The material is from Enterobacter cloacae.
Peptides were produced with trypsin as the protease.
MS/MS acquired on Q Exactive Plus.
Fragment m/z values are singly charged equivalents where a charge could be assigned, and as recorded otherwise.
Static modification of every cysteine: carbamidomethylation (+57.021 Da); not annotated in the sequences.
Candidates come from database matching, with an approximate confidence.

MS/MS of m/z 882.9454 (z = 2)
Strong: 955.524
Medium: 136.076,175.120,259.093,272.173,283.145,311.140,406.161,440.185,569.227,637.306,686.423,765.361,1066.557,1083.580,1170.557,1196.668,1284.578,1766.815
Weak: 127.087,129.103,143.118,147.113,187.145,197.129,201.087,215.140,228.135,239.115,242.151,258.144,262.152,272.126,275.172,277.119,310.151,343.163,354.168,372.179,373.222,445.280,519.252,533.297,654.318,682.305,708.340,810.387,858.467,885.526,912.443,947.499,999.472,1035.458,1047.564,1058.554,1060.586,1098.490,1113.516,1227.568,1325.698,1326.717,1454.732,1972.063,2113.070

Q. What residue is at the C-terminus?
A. Arginine (R)

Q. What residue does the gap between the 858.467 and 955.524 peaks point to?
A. Here the gap is 97.057, a match for proline (P) with its residue mass of 97.053.

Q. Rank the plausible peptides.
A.
1. YFEELQPGDSLLTPR	99%

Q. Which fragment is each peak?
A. Imm-Y at 136.076, y1 at 175.120, int LT-CO at 187.145, int LT-H2O at 197.129, int LT at 215.140, int LQ at 242.151, int EE at 259.093, y2 at 272.173, int FE at 277.119, a2 at 283.145, b2 at 311.140, int EEL-H2O at 354.168, int EEL at 372.179, y3 at 373.222, int FEE at 406.161, b3 at 440.185, int FEEL at 519.252, y10-H2O++ at 533.297, b4 at 569.227, a5 at 654.318, b5 at 682.305, y6 at 686.423, y8 at 858.467, y9 at 955.524, y10-NH3 at 1066.557, y10 at 1083.580, y11 at 1196.668, y12 at 1325.698, y12 iso1 at 1326.717

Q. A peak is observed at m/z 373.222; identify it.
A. m/z: 373.222 | Ion: y3 | Description: the last 3 residues (TPR), charge 1+

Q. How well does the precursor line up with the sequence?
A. theoretical_mz=882.9438; error=+1.8 ppm.

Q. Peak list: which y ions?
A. y1, y2, y3, y6, y8, y9, y10, y11 and y12.

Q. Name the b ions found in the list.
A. b2, b3, b4 and b5.